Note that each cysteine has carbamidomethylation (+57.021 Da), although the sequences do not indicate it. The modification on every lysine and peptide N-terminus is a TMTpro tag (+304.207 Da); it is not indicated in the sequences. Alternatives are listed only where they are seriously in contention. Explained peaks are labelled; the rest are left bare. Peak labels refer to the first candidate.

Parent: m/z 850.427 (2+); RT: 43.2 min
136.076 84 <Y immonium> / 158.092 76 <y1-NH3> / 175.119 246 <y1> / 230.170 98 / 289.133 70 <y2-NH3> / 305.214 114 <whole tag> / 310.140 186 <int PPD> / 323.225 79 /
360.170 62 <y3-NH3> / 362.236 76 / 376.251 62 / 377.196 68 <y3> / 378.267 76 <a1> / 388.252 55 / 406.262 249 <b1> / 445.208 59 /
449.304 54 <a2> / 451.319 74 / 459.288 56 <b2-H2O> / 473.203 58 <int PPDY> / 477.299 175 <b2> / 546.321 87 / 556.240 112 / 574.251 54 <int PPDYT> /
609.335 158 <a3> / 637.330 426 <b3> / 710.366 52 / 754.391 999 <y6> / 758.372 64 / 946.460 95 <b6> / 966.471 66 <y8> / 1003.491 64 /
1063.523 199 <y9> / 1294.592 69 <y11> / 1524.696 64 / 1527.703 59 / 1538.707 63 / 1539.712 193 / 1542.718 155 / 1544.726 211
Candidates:
- TACPPDYTLAMR, probability 99%
Formula: C67[13C]7H119N17[15N]2O22S2
Cleavages seen: 7 of 11
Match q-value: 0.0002
Protein match: Neuroligin-1 (Nlgn1, Q62765)
Neutral mass: 1698.839 Da
Residues the ladder does not order: P5-D6, Y7-L9, A10-M11

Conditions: The biological source of the sample is Rattus norvegicus. Digestion: trypsin. Peptides were fragmented with HCD and the spectra were recorded on Orbitrap Fusion.